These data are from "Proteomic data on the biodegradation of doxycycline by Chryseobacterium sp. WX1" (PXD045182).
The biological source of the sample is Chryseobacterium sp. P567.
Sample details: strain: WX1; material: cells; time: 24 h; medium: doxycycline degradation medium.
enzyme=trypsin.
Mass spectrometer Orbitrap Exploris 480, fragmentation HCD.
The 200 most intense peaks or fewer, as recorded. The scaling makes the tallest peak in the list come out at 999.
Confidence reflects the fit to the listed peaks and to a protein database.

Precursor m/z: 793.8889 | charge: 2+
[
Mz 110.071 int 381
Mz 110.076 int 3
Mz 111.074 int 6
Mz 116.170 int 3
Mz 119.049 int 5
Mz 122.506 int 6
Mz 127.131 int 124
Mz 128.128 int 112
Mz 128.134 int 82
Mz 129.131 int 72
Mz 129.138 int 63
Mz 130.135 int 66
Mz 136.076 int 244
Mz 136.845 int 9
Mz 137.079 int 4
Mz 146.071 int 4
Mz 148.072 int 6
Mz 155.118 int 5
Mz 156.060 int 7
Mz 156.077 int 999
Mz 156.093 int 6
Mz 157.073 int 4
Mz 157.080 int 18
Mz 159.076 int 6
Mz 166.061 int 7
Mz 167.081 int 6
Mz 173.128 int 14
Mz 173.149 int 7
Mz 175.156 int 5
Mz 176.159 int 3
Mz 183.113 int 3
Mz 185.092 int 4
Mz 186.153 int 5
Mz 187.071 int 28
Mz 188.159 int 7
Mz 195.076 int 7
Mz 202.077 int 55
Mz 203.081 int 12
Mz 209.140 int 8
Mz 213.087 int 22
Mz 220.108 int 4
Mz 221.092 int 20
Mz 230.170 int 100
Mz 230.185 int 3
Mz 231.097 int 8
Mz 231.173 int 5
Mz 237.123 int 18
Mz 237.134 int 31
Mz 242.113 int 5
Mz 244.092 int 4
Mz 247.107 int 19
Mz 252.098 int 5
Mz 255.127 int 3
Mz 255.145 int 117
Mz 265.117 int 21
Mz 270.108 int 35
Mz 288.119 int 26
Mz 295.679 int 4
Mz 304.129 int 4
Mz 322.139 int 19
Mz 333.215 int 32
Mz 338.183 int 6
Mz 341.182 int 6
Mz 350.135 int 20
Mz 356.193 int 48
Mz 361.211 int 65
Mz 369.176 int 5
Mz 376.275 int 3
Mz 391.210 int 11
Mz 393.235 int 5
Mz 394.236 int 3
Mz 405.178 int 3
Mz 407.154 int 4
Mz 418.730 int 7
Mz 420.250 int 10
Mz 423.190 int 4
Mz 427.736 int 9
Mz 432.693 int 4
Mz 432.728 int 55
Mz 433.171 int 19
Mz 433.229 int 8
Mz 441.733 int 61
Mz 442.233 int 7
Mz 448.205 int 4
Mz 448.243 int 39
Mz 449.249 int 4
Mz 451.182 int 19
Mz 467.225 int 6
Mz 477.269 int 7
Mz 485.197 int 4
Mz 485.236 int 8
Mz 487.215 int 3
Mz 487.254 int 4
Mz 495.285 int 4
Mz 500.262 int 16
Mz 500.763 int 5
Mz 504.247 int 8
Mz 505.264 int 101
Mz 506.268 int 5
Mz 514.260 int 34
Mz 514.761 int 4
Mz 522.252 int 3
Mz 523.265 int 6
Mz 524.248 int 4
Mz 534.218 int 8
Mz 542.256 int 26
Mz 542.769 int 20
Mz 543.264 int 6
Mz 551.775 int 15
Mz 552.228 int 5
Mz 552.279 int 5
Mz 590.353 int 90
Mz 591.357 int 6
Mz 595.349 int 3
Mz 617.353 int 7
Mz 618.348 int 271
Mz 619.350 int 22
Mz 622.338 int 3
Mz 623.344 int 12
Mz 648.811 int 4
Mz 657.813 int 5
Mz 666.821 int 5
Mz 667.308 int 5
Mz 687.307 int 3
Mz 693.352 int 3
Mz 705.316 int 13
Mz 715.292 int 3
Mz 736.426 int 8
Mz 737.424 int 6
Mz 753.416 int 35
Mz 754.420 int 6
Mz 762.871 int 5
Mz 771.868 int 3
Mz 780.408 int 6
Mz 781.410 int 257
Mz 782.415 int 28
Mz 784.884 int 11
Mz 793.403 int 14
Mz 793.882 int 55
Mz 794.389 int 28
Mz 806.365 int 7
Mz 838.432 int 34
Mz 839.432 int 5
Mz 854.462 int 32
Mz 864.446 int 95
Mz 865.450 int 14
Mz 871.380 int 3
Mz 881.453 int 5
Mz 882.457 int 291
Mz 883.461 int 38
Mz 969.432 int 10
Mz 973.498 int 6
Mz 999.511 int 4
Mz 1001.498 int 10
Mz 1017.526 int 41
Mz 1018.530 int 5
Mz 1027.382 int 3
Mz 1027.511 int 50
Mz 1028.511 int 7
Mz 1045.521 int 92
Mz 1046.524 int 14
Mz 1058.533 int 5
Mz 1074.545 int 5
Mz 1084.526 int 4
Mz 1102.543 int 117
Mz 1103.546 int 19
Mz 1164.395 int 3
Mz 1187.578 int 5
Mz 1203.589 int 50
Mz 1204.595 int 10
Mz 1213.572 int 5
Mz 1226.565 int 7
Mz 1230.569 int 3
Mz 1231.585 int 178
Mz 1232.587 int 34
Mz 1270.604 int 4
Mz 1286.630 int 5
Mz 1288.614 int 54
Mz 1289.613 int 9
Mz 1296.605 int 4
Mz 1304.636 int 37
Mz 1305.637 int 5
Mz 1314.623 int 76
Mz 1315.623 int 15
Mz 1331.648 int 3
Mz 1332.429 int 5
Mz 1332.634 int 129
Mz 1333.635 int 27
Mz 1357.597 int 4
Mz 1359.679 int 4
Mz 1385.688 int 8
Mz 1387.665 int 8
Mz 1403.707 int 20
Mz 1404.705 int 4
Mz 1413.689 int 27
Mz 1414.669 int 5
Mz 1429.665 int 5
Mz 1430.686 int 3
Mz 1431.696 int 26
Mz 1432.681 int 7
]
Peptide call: [TMT6plex]-MSGIYTYGETVH
Conf.: 0.99
Other candidates: none
Formula: C68[13C]4H108N15[15N]O22S | Calculated monoisotopic mass: 1585.7649 Da | Bonds covered: 11 of 11 | Observed mass: 1585.763 Da | Cleavage: one end was not made by the enzyme | Residues whose order the peaks leave open: none
Fragment annotation: 110.071 H immonium, 111.074 H immonium iso1, 127.131 reporter ion, 128.128 reporter ion, 128.134 reporter ion, 129.131 reporter ion, 129.138 reporter ion, 130.135 reporter ion, 136.076 Y immonium, 137.079 Y immonium iso1, 156.077 y(1), 157.080 y(1) iso1, 159.076 int GE-28, 187.071 int GE, 213.087 int ET-18, 221.092 int YG, 230.170 cleaved tag, 231.097 int ET, 231.173 cleaved tag iso1, 237.123 int YT-28, 237.134 y(2)-18, 247.107 int YT-18, 255.145 y(2), 265.117 int YT, 270.108 int GET-18, 288.119 int GET, 304.129 int TYG-18, 322.139 int TYG, 333.215 a(1), 338.183 y(3)-18, 350.135 int YGE, 356.193 y(3), 361.211 b(1), 420.250 a(2), 448.243 b(2), 449.249 b(2) iso1, 451.182 int TYGE, 467.225 y(4)-18, 477.269 a(3), 485.236 y(4), 487.254 b(3)-18, 505.264 b(3), 506.268 b(3) iso1, 524.248 y(5)-18, 542.256 y(5), 543.264 y(5) iso1, 590.353 a(4), 591.357 a(4) iso1, 618.348 b(4), 619.350 b(4) iso1, 687.307 y(6)-18, 705.316 y(6), 753.416 a(5), 754.420 a(5) iso1, 781.410 b(5), 782.415 b(5) iso1, 784.884 precursor-18(2+), 806.365 y(7), 854.462 a(6), 864.446 b(6)-18, 865.450 b(6)-18 iso1, 882.457 b(6), 883.461 b(6) iso1, 969.432 y(8), 1017.526 a(7), 1018.530 a(7) iso1, 1027.511 b(7)-18, 1028.511 b(7)-18 iso1, 1045.521 b(7), 1046.524 b(7) iso1, 1074.545 a(8), 1084.526 b(8)-18, 1102.543 b(8), 1103.546 b(8) iso1, 1203.589 a(9), 1204.595 a(9) iso1, 1213.572 b(9)-18, 1226.565 y(11), 1231.585 b(9), 1232.587 b(9) iso1, 1304.636 a(10), 1305.637 a(10) iso1, 1314.623 b(10)-18, 1315.623 b(10)-18 iso1, 1332.634 b(10), 1333.635 b(10) iso1, 1403.707 a(11), 1404.705 a(11) iso1, 1413.689 b(11)-18, 1431.696 b(11)